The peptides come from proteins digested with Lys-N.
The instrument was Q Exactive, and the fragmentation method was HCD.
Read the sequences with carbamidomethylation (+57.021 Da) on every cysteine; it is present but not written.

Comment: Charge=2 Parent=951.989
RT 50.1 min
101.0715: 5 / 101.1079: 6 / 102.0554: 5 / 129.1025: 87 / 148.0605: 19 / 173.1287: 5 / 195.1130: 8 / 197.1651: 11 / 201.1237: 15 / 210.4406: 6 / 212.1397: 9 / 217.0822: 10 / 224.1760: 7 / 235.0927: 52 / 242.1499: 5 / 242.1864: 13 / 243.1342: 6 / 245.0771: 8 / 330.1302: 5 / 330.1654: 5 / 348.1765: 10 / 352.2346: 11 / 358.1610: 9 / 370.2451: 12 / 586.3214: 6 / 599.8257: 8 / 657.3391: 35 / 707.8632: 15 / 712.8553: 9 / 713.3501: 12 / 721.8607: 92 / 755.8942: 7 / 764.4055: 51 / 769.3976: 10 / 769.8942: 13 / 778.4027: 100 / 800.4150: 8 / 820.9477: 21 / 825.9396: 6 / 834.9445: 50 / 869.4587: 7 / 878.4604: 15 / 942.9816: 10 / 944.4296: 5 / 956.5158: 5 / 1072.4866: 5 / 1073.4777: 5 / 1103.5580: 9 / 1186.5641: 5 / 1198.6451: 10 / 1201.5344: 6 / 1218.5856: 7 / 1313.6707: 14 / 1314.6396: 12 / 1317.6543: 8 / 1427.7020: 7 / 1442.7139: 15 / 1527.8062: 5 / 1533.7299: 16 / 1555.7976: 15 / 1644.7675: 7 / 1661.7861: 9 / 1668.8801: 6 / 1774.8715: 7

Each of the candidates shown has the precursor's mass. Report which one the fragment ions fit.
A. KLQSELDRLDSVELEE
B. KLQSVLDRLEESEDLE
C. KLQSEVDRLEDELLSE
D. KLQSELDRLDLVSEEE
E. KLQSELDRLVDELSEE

Choice C, KLQSEVDRLEDELLSE. Matched fragment ions of the b and y series: 11 for A, 9 for B, 25 for C, 11 for D and 9 for E.

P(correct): 99%
Fragment ions: [(778.4027, "b13^2"), (721.8607, "b12^2"), (235.0927, "y2"), (834.9445, "b14^2"), (657.3391, "b11^2"), (148.0605, "y1"), (1533.7299, "y13"), (201.1237, "internal LS"), (1442.7139, "b12"), (1555.7976, "b13"), (878.4604, "b15^2"), (1313.6707, "b11"), (769.8942, "b13-17^2"), (242.1864, "b2"), (370.2451, "b3"), (713.3501, "b12-17^2"), (352.2346, "b3-18"), (769.3976, "b13-18^2"), (217.0822, "y2-18"), (942.9816, "p-18^2"), (348.1765, "y3"), (1198.6451, "b10"), (1103.5580, "y9"), (358.1610, "internal LED"), (1661.7861, "y14"), (712.8553, "b12-18^2"), (800.4150, "b7"), (1317.6543, "y11"), (245.0771, "internal ED"), (599.8257, "b10^2"), (1774.8715, "y15"), (224.1760, "b2-18"), (1644.7675, "y14-17"), (869.4587, "b15-18^2"), (1218.5856, "y10"), (101.1079, "a1"), (825.9396, "b14-18^2"), (243.1342, "internal LE"), (586.3214, "b5"), (1668.8801, "b14"), (102.0554, "immonium E"), (956.5158, "b8"), (101.0715, "immonium Q"), (1527.8062, "a13"), (173.1287, "internal LS-28"), (242.1499, "internal LQ"), (330.1654, "y3-18")]